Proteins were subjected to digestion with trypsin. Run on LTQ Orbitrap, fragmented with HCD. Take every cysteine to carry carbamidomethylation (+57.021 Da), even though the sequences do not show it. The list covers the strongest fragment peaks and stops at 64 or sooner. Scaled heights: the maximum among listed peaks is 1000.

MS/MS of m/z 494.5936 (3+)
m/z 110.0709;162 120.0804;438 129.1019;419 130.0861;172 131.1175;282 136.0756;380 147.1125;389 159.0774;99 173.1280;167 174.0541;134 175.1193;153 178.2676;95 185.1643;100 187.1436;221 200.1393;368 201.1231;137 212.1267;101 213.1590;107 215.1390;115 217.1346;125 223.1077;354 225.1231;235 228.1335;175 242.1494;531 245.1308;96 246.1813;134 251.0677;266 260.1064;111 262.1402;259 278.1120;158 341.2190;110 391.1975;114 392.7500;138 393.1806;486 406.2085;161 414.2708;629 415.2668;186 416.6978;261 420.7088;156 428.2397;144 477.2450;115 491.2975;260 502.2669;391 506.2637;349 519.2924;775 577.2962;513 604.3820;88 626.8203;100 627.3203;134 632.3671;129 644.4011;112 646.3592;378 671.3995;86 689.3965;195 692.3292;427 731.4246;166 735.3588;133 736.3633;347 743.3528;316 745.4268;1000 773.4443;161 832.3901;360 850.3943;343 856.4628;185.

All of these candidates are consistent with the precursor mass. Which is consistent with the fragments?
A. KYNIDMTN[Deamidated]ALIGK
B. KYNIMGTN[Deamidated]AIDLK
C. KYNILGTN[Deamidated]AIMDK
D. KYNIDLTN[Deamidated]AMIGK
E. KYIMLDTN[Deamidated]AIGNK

The peptide is KYNILGTN[Deamidated]AIMDK (C). Matched fragment ions of the b and y series: 3 for A, 3 for B, 11 for C, 4 for D and 1 for E.

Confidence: 0.99
Identified fragments: y1 147.1125; y2 262.1402; y3 393.1806; y4 506.2637; y5 577.2962; y6 692.3292; y8 850.3943; b3 406.2085; b4 519.2924; b5 632.3671; b6 689.3965; y1-H2O 129.1019; y1-NH3 130.0861; y8-H2O 832.3901; y8-H2O++ 416.6978; b4-NH3 502.2669; a4 491.2975; a5 604.3820; int. NIL 341.2190; int. YNI 391.1975; imm(Y) 136.0756